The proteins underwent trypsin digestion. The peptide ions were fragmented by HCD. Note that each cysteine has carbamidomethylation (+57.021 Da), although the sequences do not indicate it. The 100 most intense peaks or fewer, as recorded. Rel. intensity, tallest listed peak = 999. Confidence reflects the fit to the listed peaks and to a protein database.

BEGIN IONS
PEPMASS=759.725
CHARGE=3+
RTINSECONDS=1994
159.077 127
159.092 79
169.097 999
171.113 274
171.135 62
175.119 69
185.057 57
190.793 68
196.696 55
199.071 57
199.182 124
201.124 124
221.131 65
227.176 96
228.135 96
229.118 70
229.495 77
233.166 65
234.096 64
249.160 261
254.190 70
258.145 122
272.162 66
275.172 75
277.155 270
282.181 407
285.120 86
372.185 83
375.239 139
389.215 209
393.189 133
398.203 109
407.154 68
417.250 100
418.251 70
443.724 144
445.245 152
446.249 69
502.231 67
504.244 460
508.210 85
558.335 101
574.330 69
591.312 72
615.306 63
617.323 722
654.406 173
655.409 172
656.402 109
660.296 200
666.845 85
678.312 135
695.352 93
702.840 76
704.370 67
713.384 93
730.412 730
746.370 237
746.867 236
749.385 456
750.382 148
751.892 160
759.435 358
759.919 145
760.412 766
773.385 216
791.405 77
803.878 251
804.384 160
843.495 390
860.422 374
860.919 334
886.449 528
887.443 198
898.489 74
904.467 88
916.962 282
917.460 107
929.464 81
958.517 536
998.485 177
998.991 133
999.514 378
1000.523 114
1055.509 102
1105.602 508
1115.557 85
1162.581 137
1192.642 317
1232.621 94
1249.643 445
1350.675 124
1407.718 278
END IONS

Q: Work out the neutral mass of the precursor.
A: The expression (m/z − 1.00728) × 3 evaluates to 2276.153 Da.

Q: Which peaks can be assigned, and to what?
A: 175.119 -> y1 +R, 375.239 -> y3 +VT, 591.312 -> y5 +TD, 749.385 -> y7 +GT, 886.449 -> y8 +H, 443.724 -> y8++, 999.514 -> y9 +L, 1162.581 -> y10 +Y, 702.840 -> y13++ +GGQ, 746.370 -> y14++ +S, 803.878 -> y15++ +D, 860.422 -> y16++ +L, 916.962 -> y17++ +L, 998.485 -> y18++ +Y, 169.097 -> b2 +PA, 282.181 -> b3 +I, 445.245 -> b4 +Y, 558.335 -> b5 +L, 1115.557 -> b11, 254.190 -> a3, 417.250 -> a4, 446.249 -> b4 iso1, 746.867 -> y14++ iso1, 750.382 -> y7 iso1, 804.384 -> y15++ iso1, 860.919 -> y16++ iso1, 917.460 -> y17++ iso1, 998.991 -> y18++ iso1, 1000.523 -> y9 iso1

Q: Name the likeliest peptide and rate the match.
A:
#1 PAIYLLDSGGQYLHGTTDVTR [firm]

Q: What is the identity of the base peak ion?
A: That's b2 at m/z 169.097, in other words the first 2 residues (PA), charge 1+.

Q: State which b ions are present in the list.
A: b2, b3, b4, b5 and b11.

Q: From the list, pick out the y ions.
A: y1, y3, y5, y7, y8, y9, y10, y13, y14, y15, y16, y17 and y18.

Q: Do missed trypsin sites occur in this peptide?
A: No.